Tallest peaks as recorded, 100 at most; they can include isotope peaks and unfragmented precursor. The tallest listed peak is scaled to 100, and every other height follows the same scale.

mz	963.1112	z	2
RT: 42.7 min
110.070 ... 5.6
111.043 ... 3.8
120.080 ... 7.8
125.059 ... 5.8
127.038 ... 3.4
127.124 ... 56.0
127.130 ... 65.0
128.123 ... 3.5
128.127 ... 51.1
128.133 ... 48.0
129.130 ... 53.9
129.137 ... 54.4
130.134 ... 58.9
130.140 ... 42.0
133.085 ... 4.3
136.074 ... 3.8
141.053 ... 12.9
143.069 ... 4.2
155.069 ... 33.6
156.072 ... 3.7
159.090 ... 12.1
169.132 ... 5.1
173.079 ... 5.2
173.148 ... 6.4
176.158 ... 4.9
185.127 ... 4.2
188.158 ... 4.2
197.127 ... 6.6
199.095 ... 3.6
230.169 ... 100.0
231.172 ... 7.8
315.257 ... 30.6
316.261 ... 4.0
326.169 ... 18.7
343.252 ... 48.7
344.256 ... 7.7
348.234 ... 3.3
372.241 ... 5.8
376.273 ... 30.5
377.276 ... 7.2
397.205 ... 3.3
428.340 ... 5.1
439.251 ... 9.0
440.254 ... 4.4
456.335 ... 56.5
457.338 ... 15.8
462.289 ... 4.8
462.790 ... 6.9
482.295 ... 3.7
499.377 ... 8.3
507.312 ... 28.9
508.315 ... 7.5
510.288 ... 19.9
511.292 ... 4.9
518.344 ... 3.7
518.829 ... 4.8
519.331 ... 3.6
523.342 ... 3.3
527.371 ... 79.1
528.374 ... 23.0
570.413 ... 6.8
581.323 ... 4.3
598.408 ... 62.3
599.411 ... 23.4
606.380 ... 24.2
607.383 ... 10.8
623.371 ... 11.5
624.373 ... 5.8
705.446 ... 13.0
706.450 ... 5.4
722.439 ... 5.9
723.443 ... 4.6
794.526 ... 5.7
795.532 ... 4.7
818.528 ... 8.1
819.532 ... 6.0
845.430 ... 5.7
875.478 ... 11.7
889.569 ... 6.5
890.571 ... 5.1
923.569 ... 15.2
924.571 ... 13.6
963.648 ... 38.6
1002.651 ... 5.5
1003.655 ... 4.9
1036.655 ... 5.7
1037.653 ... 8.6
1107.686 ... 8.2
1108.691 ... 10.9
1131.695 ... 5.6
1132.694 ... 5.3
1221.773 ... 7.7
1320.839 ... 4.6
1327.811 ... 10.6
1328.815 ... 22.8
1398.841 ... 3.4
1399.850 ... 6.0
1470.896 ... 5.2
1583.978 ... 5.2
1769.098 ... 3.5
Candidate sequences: {"[TMT6plex]-ILAAPVELALVVMK[TMT6plex]": "very strong"}
Molecular formula: C85[13C]8H163N17[15N]2O21S; Theoretical neutral mass: 1924.2201 Da; Precursor mass error: -6.3 ppm; Bonds covered: 12 of 13; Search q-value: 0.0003; Order not fixed by the main ion series: P5-V6
Matched peaks: 376.273 y1, 507.312 y2, 606.380 y3, 705.446 y4, 818.528 y5, 889.569 y6, 1002.651 y7, 1131.695 y8, 1327.811 y10, 1398.841 y11, 343.252 b1, 456.335 b2, 527.371 b3, 598.408 b4, 794.526 b6, 923.569 b7, 1036.655 b8, 1107.686 b9, 315.257 a1, 428.340 a2, 499.377 a3, 570.413 a4, 169.132 int. PV-CO, 185.127 int. LA, 197.127 int. PV, 326.169 int. PVE, 397.205 int. APVE, 439.251 int. PVEL, 510.288 int. PVELA, 623.371 int. PVELAL, 230.169 cleaved tag, 127.124 tag reporter, 127.130 tag reporter, 128.123 tag reporter, 128.127 tag reporter, 128.133 tag reporter, 129.130 tag reporter, 129.137 tag reporter, 130.134 tag reporter, 130.140 tag reporter, 231.172 cleaved tag isotope, 316.261 a1 isotope, 344.256 b1 isotope, 377.276 y1 isotope, 440.254 int. PVEL isotope, 457.338 b2 isotope, 508.315 y2 isotope, 511.292 int. PVELA isotope, 528.374 b3 isotope, 599.411 b4 isotope, 607.383 y3 isotope, 624.373 int. PVELAL isotope, 706.450 y4 isotope, 795.532 b6 isotope, 819.532 y5 isotope, 890.571 y6 isotope, 924.571 b7 isotope, 1003.655 y7 isotope, 1108.691 b9 isotope, 1132.694 y8 isotope

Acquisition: The proteins had been digested by trypsin. Acquired with HCD fragmentation.